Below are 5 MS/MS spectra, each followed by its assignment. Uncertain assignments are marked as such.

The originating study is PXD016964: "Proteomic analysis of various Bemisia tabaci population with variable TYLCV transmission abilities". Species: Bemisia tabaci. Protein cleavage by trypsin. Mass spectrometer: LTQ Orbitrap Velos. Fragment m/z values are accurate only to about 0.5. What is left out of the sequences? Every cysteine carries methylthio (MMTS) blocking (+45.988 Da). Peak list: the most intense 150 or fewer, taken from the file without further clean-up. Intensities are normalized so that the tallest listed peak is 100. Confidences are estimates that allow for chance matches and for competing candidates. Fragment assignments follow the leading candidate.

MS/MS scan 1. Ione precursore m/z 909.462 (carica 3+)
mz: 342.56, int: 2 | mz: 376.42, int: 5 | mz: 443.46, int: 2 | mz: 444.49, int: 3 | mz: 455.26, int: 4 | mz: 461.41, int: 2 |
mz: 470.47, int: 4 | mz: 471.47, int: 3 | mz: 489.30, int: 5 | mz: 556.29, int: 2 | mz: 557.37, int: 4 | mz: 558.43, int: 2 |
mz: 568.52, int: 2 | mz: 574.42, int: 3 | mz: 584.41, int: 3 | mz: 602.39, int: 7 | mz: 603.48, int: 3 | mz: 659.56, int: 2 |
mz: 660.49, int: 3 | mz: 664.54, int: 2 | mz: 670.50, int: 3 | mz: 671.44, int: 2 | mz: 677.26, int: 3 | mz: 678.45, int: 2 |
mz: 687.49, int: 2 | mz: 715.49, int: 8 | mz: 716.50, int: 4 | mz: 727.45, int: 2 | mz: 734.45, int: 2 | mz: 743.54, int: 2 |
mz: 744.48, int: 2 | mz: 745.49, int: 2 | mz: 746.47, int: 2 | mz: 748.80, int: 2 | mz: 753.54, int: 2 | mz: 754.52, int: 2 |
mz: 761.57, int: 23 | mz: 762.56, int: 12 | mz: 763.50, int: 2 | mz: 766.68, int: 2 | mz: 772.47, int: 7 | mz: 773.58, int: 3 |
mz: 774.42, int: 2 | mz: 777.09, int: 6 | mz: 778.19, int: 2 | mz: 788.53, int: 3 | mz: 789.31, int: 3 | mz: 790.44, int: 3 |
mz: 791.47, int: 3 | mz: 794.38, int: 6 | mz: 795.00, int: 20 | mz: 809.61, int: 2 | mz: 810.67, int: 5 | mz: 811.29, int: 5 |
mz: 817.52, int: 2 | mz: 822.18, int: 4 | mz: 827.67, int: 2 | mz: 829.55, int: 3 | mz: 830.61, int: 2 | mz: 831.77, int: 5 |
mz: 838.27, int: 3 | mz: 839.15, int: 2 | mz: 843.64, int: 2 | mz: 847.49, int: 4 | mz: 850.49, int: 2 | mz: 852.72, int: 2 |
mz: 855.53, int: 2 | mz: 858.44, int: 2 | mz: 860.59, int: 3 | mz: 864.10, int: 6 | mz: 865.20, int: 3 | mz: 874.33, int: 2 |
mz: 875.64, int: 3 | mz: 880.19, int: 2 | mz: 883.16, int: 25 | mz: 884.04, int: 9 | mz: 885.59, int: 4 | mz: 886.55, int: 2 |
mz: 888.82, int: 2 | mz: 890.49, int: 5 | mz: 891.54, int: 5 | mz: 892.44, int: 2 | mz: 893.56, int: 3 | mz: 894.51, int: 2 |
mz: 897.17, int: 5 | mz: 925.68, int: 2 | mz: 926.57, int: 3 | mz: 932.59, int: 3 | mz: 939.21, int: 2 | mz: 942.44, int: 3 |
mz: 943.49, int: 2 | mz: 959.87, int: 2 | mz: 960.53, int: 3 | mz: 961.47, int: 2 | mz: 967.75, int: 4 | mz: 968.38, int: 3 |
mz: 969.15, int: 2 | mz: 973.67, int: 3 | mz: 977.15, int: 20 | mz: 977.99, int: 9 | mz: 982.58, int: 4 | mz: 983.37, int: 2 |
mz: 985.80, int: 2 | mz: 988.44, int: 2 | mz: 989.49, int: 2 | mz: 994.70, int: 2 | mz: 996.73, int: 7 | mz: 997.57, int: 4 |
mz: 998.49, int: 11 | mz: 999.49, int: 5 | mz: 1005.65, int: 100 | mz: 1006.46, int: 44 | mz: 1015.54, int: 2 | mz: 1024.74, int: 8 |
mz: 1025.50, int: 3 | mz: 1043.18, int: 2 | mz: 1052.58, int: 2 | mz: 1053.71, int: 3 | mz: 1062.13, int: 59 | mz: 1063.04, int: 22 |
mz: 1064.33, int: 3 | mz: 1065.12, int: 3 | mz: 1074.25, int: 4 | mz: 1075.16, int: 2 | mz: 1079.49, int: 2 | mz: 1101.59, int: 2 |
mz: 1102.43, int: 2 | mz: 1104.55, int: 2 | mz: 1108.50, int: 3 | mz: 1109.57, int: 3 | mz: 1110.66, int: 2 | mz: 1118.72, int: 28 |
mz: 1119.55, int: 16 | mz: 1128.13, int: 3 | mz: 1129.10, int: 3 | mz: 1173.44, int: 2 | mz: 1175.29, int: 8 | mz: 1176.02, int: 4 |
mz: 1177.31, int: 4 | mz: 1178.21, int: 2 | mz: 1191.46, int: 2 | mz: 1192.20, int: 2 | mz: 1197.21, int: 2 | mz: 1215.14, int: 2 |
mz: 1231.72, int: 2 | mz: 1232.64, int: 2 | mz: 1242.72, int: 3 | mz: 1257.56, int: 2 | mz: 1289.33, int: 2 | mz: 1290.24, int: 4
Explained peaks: no assignments
Interpretation: no reliable match

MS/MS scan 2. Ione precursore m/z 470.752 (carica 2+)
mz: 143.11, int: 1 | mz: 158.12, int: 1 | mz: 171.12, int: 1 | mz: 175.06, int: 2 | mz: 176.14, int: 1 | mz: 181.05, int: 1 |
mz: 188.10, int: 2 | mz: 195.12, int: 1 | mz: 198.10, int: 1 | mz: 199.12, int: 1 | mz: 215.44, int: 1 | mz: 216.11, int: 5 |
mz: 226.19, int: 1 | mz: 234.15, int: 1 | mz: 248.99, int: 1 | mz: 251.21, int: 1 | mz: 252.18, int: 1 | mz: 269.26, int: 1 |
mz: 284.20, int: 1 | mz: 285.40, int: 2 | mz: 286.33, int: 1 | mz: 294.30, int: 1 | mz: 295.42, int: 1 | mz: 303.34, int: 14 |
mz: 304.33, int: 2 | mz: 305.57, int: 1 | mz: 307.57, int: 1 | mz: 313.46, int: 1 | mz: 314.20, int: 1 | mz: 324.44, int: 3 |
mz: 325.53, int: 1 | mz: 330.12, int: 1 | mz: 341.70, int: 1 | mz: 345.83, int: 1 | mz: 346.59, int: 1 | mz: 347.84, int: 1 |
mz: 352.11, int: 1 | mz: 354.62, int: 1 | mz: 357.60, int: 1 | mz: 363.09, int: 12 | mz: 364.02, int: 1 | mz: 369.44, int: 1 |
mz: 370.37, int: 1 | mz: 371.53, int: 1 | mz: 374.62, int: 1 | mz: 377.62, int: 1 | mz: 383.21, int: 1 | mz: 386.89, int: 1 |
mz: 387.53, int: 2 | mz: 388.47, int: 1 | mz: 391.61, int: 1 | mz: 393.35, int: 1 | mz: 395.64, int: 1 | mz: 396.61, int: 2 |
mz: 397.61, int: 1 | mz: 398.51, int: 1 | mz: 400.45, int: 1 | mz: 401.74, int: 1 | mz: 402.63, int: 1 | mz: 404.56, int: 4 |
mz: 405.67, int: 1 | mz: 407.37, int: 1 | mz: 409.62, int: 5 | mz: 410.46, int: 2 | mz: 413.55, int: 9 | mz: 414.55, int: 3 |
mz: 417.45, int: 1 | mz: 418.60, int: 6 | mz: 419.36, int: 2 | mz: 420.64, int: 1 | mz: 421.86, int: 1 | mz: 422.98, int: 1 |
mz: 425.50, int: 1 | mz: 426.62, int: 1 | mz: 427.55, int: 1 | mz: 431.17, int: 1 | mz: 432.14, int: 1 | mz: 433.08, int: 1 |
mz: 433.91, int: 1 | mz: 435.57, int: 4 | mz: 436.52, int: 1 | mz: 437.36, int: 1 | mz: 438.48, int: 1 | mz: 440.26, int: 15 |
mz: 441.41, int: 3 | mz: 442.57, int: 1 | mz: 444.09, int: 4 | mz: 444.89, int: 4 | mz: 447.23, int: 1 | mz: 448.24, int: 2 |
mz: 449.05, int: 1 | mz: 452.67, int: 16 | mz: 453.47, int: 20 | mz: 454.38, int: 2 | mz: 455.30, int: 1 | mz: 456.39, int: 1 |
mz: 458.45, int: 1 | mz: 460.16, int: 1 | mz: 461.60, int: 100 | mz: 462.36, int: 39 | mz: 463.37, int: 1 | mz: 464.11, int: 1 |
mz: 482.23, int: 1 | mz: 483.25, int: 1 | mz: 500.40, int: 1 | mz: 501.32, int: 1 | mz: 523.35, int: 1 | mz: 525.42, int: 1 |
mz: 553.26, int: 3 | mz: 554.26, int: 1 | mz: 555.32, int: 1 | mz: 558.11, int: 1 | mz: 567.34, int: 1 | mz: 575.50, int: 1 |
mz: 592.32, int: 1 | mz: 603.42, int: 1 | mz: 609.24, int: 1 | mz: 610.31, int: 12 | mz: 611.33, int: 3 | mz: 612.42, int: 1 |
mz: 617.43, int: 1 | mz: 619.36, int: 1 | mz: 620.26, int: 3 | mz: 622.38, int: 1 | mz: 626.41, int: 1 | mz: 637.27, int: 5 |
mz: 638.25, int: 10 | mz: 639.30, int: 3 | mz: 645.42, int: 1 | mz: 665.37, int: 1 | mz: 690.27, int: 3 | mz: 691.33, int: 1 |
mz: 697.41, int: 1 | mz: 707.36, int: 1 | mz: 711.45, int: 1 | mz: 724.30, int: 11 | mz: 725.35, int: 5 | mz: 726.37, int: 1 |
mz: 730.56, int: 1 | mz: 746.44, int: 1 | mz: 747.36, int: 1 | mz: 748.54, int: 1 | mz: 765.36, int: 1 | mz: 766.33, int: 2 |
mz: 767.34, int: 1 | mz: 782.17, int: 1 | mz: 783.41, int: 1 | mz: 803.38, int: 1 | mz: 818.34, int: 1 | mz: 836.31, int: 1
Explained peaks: no assignments
Interpretation: unidentified

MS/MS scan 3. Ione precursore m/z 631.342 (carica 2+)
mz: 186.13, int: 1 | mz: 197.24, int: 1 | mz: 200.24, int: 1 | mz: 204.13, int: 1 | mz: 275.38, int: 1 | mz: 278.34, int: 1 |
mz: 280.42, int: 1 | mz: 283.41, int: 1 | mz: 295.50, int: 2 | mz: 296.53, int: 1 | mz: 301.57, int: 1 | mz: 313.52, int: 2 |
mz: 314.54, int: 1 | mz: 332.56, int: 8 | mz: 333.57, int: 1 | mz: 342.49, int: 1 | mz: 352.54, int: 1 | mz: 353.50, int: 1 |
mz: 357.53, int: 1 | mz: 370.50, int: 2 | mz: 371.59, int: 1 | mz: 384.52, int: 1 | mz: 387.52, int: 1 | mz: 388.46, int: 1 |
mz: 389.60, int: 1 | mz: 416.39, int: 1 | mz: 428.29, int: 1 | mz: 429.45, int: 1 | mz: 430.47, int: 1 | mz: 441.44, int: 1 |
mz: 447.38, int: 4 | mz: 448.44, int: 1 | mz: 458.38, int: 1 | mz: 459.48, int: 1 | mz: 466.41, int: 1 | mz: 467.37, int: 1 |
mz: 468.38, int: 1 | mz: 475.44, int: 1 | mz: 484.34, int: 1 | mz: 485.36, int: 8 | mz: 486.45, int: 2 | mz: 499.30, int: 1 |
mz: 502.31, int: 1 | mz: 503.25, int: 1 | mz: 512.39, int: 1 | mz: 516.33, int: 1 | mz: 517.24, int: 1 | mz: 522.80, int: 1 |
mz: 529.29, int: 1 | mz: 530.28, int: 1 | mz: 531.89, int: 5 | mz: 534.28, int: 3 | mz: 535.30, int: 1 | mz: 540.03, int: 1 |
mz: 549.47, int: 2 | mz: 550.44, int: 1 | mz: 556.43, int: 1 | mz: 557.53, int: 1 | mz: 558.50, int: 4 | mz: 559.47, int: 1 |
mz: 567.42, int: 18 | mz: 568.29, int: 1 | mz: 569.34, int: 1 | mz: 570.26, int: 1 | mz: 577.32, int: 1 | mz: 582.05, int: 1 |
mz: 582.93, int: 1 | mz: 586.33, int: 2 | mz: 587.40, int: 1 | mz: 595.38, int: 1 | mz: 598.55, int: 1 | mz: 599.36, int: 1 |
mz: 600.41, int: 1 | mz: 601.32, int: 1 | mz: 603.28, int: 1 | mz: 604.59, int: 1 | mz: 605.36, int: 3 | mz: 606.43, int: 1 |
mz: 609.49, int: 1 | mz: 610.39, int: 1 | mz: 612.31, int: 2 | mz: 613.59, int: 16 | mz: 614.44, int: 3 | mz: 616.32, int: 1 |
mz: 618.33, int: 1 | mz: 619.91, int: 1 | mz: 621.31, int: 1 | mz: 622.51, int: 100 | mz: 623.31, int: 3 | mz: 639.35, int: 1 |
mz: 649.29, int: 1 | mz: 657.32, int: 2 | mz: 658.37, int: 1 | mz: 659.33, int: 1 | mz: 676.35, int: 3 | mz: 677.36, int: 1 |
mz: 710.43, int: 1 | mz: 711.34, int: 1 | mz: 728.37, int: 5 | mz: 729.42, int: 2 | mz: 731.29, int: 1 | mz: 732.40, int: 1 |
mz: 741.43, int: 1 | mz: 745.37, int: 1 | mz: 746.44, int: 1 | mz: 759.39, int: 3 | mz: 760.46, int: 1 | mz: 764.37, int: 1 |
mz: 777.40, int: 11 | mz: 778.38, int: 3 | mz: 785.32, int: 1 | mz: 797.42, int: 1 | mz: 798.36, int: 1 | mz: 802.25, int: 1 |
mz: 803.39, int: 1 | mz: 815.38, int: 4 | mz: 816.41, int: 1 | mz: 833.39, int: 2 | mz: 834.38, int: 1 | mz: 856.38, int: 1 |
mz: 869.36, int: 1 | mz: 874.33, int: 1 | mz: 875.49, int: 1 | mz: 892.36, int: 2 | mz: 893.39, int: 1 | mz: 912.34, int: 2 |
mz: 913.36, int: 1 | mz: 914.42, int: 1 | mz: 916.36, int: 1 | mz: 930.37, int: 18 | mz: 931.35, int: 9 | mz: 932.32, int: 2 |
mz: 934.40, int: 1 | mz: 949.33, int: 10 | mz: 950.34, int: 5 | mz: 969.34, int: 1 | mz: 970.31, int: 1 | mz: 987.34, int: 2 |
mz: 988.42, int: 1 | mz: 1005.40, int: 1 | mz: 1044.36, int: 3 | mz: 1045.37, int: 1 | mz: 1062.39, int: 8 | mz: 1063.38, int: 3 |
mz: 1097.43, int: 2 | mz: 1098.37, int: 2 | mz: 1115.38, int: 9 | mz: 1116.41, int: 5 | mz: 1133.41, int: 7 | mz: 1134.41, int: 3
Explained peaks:
531.89  y9++
534.28  b5+
535.30  b5+ isotope
567.42  y10++
622.51  parent-H2O++
728.37  y6+
729.42  y6+ isotope
987.34  b9+
988.42  b9+ isotope
1044.36  y9-H2O+
1045.37  y9-H2O+ isotope
1062.39  y9+
1063.38  y9+ isotope
1097.43  b10-H2O+
1098.37  b10-H2O+ isotope
1115.38  b10+
1133.41  y10+
1134.41  y10+ isotope
Interpretation: QACGKRPSLKK
Match confidence: likely

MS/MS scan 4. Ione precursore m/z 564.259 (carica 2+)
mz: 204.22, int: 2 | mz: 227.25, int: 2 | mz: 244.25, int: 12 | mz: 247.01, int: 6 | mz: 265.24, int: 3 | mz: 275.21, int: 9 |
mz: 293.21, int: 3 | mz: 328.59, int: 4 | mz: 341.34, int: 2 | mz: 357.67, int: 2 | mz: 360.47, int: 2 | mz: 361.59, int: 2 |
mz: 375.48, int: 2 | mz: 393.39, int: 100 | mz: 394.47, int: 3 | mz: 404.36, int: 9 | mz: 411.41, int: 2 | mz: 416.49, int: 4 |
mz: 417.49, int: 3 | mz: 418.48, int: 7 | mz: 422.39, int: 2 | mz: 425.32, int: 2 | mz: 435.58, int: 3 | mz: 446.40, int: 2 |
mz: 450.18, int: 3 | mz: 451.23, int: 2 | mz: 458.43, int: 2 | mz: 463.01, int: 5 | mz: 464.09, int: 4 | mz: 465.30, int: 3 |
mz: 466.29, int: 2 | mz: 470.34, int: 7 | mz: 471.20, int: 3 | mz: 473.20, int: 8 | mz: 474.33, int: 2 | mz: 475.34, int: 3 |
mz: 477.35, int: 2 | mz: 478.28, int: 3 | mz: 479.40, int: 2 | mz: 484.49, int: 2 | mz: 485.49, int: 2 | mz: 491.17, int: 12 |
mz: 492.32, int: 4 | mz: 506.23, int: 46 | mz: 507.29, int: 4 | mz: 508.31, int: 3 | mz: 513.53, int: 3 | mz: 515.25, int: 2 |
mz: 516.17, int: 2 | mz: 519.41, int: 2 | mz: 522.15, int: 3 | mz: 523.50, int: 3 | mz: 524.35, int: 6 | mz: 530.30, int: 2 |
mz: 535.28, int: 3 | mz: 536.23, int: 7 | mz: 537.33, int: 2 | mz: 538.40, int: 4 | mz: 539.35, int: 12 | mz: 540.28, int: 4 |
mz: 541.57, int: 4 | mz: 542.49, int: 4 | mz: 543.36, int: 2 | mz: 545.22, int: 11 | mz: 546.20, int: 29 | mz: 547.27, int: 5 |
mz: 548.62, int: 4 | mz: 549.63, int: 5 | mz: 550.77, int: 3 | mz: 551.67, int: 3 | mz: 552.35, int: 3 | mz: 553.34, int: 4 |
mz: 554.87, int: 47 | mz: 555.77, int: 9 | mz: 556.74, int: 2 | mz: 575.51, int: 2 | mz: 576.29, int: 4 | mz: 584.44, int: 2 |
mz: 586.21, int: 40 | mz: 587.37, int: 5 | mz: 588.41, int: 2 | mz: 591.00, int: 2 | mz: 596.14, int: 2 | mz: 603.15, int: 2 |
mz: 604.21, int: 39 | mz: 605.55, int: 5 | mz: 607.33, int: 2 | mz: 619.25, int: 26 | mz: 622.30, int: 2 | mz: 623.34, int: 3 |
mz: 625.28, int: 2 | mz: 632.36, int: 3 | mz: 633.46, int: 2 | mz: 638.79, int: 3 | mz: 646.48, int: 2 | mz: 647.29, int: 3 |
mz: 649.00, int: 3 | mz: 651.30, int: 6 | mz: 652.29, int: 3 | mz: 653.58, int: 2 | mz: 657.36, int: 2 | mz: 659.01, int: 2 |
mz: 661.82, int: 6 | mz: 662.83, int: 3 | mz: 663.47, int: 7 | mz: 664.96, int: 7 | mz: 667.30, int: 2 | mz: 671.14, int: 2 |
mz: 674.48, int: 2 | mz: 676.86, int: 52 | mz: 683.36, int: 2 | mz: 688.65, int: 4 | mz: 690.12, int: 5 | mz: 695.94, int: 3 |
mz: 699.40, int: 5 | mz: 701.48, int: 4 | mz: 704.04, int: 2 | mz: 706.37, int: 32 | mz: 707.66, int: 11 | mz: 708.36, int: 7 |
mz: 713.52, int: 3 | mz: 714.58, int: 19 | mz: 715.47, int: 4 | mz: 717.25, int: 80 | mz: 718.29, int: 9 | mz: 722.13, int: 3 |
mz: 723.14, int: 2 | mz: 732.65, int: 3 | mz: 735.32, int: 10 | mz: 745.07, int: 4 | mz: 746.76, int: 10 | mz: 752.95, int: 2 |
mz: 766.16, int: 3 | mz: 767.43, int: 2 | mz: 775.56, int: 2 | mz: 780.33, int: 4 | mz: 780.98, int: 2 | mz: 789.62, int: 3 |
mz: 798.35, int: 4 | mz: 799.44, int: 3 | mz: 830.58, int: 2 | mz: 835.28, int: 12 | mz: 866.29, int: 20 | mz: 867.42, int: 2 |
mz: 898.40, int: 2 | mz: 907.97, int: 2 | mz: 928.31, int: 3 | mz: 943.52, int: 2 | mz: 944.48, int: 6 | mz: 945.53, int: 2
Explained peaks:
244.25  y2+
275.21  b2-H2O+
393.39  y3+
394.47  y3+ isotope
491.17  b4-H2O+
492.32  b4-H2O+ isotope
506.23  y4+
507.29  y4+ isotope
554.87  parent-H2O++
604.21  b5-H2O+
619.25  y5+
622.30  b5+
706.37  y6+
717.25  b6-H2O+
718.29  b6-H2O+ isotope
735.32  b6+
835.28  y7+
866.29  b7-H2O+
867.42  b7-H2O+ isotope
Interpretation: EYESLLCPK
Match confidence: very likely
Modifications: only the fixed ones; Elemental formula: C49H78N10O16S2; Bond coverage: 6 of 8; From protein: Large ribosomal subunit protein mL64 (BEMITA_LOCUS9663, A0A9P0AEH2)

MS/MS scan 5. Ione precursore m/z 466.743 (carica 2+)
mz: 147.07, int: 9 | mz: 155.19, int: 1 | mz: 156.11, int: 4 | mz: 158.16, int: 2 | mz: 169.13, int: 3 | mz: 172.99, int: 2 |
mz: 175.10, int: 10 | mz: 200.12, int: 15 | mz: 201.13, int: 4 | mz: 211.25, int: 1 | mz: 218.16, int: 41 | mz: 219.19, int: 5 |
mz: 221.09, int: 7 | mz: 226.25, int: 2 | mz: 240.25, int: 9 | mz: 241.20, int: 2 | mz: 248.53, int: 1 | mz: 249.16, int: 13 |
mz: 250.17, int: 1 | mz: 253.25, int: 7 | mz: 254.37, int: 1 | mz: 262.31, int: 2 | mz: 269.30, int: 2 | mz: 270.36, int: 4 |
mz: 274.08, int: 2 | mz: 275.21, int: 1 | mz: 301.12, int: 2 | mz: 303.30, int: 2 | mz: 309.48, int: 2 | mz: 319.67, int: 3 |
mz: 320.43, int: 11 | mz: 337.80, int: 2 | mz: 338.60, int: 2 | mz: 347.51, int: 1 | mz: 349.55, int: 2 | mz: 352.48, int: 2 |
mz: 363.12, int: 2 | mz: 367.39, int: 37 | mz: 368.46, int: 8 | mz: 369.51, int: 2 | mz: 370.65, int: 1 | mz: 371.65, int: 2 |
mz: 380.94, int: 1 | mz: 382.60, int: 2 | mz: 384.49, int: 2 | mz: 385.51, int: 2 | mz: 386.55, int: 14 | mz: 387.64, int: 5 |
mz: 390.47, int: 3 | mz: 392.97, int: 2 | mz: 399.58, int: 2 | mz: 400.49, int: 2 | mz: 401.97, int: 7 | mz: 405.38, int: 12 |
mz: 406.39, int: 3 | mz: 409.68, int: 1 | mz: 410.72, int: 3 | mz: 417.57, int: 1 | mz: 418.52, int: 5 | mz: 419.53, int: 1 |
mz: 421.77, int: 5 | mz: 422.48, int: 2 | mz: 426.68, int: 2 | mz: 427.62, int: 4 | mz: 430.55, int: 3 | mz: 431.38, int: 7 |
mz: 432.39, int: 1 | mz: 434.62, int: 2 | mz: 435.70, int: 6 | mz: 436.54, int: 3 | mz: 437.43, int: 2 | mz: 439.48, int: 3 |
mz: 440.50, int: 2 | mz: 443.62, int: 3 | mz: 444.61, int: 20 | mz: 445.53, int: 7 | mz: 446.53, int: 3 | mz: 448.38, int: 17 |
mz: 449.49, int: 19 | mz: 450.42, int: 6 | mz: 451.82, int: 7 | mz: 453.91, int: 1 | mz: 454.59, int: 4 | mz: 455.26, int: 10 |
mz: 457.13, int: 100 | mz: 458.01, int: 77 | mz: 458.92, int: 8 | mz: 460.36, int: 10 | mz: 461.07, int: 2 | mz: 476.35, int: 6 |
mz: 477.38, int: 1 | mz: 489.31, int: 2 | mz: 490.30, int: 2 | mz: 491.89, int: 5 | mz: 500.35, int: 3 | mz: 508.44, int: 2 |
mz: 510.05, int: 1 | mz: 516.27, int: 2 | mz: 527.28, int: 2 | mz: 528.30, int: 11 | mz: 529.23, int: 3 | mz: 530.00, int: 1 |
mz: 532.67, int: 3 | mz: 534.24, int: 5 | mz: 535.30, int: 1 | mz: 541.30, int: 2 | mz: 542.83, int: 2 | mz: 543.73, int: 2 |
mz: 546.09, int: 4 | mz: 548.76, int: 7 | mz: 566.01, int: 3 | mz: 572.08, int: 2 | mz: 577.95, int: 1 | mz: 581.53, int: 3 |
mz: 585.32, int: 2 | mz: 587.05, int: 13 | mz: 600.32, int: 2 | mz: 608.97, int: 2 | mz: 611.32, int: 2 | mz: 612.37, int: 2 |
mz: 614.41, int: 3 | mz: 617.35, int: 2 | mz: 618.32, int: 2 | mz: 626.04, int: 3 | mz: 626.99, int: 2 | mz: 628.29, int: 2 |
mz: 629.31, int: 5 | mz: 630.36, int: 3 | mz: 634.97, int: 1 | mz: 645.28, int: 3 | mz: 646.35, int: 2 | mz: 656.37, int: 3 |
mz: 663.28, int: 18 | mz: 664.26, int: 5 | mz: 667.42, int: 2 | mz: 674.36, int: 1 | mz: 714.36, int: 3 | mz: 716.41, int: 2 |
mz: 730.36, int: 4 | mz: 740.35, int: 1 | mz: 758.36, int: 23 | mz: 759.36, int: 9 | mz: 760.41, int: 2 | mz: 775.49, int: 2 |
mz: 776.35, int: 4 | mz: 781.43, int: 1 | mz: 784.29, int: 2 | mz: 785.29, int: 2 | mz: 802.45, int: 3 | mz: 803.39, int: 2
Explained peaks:
175.10  y1+
253.25  b2-NH3+
405.38  y3+
406.39  y3+ isotope
528.30  b4+
529.23  b4+ isotope
534.24  y4+
535.30  y4+ isotope
611.32  b5-H2O+
629.31  b5+
630.36  b5+ isotope
645.28  y5-H2O+
663.28  y5+
664.26  y5+ isotope
758.36  b6+
759.36  b6+ isotope
Interpretation: LREETER
Match confidence: toss-up